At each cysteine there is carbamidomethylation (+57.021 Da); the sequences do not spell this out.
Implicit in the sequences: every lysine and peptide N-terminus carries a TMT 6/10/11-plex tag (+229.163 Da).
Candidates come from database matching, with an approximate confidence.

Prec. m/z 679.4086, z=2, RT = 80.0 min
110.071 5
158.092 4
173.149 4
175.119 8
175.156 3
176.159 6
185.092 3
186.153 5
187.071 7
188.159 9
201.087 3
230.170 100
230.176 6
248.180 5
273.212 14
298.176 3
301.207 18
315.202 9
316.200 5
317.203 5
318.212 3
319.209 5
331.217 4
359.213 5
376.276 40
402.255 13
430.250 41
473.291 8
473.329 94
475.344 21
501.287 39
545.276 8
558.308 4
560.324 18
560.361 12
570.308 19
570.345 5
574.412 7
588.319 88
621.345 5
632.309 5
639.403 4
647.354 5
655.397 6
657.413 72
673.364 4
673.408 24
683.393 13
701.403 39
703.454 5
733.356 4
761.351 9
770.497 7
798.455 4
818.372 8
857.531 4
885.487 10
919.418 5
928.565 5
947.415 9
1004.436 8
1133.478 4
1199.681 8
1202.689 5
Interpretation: AEASLPSPK, high
Formula: C55[13C]8H106N12[15N]2O18
Theoretical neutral mass: 1356.8019 Da
Mass error: +0.6 ppm
Matched intensity: 75%
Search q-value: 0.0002
Neutral mass: 1356.803 Da
Stretches of unproven order: none
Annotation: 376.276 -> y1+, 473.329 -> y2+, 560.361 -> y3+, 657.413 -> y4+, 770.497 -> y5+, 857.531 -> y6+, 928.565 -> y7+, 301.207 -> b1+, 430.250 -> b2+, 501.287 -> b3+, 588.319 -> b4+, 701.403 -> b5+, 798.455 -> b6+, 885.487 -> b7+, 639.403 -> y4-H2O+, 570.308 -> b4-H2O+, 683.393 -> b5-H2O+, 273.212 -> a1+, 402.255 -> a2+, 473.291 -> a3+, 560.324 -> a4+, 673.408 -> a5+, 185.092 -> PS internal, 201.087 -> EA internal, 298.176 -> SLP internal, 230.170 -> whole tag

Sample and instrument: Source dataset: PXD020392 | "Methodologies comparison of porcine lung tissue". The origin of the sample is Sus scrofa domesticus. Lung proteins extracted by boiling in SDS/NP-40 lysis buffer, BCA and in-gel quantitation, TMT 11-plex labelling, peptide fractionation, Orbitrap LC-MS with MS2, SPS-MS3 or RTS-MS3 acquisition. The proteins underwent trypsin digestion. These are HCD spectra acquired on Orbitrap Fusion Lumos.